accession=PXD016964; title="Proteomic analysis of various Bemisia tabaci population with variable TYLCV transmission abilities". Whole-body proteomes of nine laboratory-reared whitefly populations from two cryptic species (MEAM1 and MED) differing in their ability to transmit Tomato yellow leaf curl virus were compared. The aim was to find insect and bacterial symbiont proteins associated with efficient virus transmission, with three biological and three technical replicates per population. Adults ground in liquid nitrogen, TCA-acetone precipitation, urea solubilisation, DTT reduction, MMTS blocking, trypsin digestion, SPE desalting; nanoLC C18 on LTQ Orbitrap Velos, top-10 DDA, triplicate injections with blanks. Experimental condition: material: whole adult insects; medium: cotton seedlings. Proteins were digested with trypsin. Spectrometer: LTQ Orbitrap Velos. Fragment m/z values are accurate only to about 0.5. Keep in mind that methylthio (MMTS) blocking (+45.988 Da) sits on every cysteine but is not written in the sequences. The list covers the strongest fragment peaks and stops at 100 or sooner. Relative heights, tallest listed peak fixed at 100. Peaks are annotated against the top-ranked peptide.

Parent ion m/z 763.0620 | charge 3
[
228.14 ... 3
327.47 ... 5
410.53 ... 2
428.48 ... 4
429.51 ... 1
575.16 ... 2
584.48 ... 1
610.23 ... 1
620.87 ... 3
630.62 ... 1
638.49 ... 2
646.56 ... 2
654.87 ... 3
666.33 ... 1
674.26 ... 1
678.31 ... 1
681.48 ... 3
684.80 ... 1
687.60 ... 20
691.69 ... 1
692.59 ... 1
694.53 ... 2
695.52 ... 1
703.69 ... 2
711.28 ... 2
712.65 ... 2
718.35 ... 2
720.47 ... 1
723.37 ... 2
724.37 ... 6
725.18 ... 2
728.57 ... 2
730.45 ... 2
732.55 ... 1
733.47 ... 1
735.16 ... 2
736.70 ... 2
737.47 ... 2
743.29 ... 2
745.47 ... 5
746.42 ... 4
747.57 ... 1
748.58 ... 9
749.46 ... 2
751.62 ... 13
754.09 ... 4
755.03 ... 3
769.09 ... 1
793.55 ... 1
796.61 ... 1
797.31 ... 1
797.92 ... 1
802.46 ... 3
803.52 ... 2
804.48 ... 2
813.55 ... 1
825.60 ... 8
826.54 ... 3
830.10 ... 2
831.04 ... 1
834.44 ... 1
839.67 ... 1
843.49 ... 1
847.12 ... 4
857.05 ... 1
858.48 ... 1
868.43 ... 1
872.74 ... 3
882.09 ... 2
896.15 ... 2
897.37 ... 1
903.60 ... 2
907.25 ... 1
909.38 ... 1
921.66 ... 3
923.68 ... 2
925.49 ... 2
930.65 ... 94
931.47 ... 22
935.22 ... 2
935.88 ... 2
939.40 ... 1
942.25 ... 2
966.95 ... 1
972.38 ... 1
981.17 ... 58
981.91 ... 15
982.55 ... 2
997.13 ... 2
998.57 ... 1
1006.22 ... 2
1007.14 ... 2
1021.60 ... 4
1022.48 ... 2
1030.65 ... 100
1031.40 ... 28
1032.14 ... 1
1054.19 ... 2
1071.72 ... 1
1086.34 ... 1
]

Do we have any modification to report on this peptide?
Negative.

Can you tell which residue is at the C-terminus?
K, lysine.

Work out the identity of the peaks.
b2	228.14
b3	327.47
b4	428.48
b4+i	429.51
y19(3+)	687.60
y13(2+)	748.58
y15(2+)	825.60
y16(2+)	882.09
b9-NH3	903.60
y17(2+)	930.65
y18(2+)	981.17
y19(2+)	1030.65

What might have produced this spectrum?
VQVTPIGPQLSLGEGPHWDEK
Confidence: 99%
Close rivals: none close

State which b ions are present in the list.
b2, b3 and b4.

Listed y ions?
y13, y15, y16, y17, y18 and y19.

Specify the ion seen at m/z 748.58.
It is y13(2+) at m/z 748.58: the last 13 residues (QLSLGEGPHWDEK), charge 2+.